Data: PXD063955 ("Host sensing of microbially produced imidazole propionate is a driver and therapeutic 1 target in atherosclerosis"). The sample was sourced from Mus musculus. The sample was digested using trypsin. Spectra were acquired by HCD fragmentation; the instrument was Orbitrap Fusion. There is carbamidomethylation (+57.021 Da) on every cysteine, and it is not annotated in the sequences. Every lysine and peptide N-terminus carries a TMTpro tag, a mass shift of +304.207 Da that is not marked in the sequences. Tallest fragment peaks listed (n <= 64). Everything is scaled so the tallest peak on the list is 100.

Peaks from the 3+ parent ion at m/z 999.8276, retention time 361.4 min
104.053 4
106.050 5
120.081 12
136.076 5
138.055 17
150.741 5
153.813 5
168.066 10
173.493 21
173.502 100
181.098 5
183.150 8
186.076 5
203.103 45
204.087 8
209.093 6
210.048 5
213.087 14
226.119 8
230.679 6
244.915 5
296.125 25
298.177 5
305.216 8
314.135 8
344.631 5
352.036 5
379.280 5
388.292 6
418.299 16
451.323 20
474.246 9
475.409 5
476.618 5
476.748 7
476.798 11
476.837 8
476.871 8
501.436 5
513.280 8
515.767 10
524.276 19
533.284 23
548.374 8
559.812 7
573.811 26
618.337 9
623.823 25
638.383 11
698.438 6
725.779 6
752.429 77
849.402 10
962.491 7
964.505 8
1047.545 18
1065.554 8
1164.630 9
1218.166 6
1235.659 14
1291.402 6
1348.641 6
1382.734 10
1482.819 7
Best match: IGYNPDTVAFVPISGWNGDNMLEPS (0.90)
Mods: only the fixed ones
Molecular formula: C129[13C]7H202N30[15N]2O42S
Monoisotopic mass: 2996.4551 Da
Precursor error: +2.0 ppm
Intensity explained: 33%
Bond coverage: 10 of 24
Protein's organism: Mus musculus
Observed mass: 2996.461 Da
Identified fragments:
* 752.43 = b4
* 203.10 = y2
* 1047.55 = b7-H2O
* 418.30 = b1
* 1235.66 = b9
* 120.08 = immonium F
* 638.38 = b3
* 1382.73 = b10
* 1164.63 = b8
* 964.51 = b6
* 314.14 = y3-H2O
* 1065.55 = b7
* 305.22 = intact tag
* 136.08 = immonium Y
* 298.18 = PIS internal
* 106.05 = y1
* 104.05 = immonium M